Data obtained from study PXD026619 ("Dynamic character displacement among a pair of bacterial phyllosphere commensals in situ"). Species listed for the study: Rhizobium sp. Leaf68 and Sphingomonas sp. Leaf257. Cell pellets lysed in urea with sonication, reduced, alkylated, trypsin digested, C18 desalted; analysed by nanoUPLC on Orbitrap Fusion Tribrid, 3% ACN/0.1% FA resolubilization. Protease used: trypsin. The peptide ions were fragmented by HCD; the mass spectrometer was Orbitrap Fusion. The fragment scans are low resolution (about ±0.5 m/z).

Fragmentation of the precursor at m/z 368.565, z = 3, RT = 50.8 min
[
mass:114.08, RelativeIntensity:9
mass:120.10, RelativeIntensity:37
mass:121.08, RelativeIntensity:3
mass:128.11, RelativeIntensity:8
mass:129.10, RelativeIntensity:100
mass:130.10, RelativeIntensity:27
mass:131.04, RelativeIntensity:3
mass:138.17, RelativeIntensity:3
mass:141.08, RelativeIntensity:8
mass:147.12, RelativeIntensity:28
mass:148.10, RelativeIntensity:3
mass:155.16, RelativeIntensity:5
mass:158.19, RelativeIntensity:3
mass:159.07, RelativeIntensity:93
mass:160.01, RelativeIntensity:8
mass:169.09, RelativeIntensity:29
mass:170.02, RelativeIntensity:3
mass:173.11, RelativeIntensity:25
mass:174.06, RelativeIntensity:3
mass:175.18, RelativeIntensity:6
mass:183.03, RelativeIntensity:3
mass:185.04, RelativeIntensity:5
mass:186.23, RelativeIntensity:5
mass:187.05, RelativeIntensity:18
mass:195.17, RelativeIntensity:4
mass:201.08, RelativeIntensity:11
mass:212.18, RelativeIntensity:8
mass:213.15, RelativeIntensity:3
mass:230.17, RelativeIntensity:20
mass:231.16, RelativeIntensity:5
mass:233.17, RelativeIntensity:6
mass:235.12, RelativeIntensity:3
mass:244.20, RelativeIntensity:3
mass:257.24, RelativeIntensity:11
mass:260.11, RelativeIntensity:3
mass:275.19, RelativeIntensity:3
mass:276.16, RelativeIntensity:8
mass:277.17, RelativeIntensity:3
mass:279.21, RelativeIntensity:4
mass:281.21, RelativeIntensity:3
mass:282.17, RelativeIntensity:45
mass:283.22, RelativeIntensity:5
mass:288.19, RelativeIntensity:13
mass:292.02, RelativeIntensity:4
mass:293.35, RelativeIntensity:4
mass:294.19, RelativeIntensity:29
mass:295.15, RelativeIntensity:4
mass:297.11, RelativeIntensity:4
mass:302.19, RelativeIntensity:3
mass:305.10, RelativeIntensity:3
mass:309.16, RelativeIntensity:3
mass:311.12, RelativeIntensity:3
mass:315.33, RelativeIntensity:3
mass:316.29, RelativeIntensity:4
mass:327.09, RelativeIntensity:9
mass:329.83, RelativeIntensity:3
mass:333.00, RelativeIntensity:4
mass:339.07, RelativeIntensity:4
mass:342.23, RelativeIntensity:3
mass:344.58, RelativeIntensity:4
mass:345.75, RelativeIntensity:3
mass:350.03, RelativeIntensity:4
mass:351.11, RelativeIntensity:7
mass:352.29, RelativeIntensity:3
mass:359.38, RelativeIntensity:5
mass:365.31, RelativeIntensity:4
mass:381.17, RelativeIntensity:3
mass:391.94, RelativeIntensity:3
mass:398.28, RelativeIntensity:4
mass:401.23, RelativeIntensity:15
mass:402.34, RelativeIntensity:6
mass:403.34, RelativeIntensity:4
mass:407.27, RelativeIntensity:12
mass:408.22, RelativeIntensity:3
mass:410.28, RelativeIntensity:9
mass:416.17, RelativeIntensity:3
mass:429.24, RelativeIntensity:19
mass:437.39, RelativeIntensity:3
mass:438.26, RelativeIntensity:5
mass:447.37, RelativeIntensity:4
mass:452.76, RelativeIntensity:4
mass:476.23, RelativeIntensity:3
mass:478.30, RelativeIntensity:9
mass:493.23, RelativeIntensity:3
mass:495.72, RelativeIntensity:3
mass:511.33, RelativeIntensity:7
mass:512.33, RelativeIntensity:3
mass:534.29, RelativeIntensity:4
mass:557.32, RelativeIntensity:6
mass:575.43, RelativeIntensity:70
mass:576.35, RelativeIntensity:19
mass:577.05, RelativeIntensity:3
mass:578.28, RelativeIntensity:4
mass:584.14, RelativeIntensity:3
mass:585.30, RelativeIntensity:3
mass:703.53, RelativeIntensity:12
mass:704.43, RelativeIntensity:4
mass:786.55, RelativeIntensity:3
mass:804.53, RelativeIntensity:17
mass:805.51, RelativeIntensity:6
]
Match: ISVTKPALFK
Estimated confidence: very high
Modifications: none | Intensity explained: 47% | Backbone bonds with an ion: 8 of 9 | From protein: AMP nucleosidase (amn, A0ABU5LNV1) | Location: 79-88 | Observed mass: 1102.673 Da | Order taken from the database: I1-S2
What each peak is: {"120.10": "immonium F", "129.10": "y1-H2O", "147.12": "y1", "173.11": "a2", "201.08": "b2", "276.16": "y2-H2O", "282.17": "b3-H2O", "288.19": "y5²⁺", "294.19": "y2", "401.23": "b4", "407.27": "y3", "408.22": "y3 13C", "478.30": "y4", "575.43": "y5", "576.35": "y5 13C", "703.53": "y6", "704.43": "y6 13C", "804.53": "y7", "805.51": "y7 13C"}